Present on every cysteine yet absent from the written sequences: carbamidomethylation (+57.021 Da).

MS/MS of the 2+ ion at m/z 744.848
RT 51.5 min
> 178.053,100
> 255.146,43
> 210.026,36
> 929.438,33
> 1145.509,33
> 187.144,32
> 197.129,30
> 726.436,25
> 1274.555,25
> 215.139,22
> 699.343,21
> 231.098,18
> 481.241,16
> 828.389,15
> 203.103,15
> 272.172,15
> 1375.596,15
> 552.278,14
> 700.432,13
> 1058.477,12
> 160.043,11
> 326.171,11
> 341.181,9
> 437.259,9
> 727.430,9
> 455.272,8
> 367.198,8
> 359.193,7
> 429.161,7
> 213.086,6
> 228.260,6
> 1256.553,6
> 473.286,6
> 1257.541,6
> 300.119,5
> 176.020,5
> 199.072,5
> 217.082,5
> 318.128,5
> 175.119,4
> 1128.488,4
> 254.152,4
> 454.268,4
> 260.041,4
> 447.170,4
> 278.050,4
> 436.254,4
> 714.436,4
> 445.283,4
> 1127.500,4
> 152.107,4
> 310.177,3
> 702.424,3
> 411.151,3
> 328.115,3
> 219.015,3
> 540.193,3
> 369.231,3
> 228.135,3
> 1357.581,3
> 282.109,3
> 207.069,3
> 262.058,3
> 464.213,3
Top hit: ITESETEFANGYK
ID confidence: 0.99
Lower-ranked matches: n/a
Modified residues: none; Elemental formula: C65H97N15O25; Calculated mass: 1487.6780 Da
Identified fragments: 310.177 -> y2; 367.198 -> y3; 481.241 -> y4; 552.278 -> y5; 699.343 -> y6; 828.389 -> y7; 929.438 -> y8; 1058.477 -> y9; 1145.509 -> y10; 1274.555 -> y11; 1375.596 -> y12; 215.139 -> b2; 464.213 -> y4-NH3; 1127.500 -> y10-H2O; 1128.488 -> y10-NH3; 1256.553 -> y11-H2O; 1357.581 -> y12-H2O; 197.129 -> b2-H2O; 326.171 -> b3-H2O; 187.144 -> a2; 199.072 -> internal ES-H2O; 203.103 -> internal TE-CO; 213.086 -> internal TE-H2O; 217.082 -> internal ES; 231.098 -> internal TE; 300.119 -> internal TES-H2O; 318.128 -> internal TES; 447.170 -> internal TESE

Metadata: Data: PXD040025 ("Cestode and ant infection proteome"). Source species: Temnothorax nylanderi. The enzyme used for digestion was trypsin. Mass spectrometer: Q Exactive HF. Fragmentation method: HCD.